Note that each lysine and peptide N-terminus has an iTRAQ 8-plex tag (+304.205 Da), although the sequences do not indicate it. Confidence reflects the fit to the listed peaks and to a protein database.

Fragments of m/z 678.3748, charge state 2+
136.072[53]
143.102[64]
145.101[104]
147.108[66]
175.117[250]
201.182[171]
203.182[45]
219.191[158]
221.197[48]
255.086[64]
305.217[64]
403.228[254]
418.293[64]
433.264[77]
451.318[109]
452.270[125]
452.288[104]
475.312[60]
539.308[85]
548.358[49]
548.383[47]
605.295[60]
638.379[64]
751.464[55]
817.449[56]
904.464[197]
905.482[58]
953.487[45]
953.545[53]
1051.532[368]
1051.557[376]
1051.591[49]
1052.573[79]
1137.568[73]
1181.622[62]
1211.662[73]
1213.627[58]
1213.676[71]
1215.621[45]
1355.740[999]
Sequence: FSVLSDIDR (99%)
Modified residues: only the fixed ones
Theoretical neutral mass: 1354.7399 Da
Share of listed intensity explained: 45%
Backbone bonds with an ion: 6 of 8
Protein: CRISPR type III-associated protein domain-containing protein (TEU_10805, A0A097QWD4)
Species: Thermococcus eurythermalis
Ions assigned:
136.072[53] unknown
143.102[64] unknown
145.101[104] unknown
147.108[66] unknown
175.117[250] y1
201.182[171] unknown
203.182[45] unknown
219.191[158] unknown
221.197[48] unknown
255.086[64] unknown
305.217[64] unknown
403.228[254] y3
418.293[64] unknown
433.264[77] unknown
451.318[109] unknown
452.270[125] unknown
452.288[104] b1
475.312[60] unknown
539.308[85] b2
548.358[49] unknown
548.383[47] unknown
605.295[60] y5
638.379[64] b3
751.464[55] b4
817.449[56] y7
904.464[197] y8
905.482[58] unknown
953.487[45] unknown
953.545[53] unknown
1051.532[368] unknown
1051.557[376] unknown
1051.591[49] unknown
1052.573[79] unknown
1137.568[73] unknown
1181.622[62] b8
1211.662[73] unknown
1213.627[58] unknown
1213.676[71] unknown
1215.621[45] unknown
1355.740[999] p

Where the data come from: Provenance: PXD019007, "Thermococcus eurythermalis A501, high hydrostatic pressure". The sample comes from Thermococcus eurythermalis. Experimental condition: strain: A501; material: cells; medium: Thermococcales rich medium; genome: CP008887-CP008888. The sample was digested using trypsin. What were the spectra measured on? TripleTOF 5600.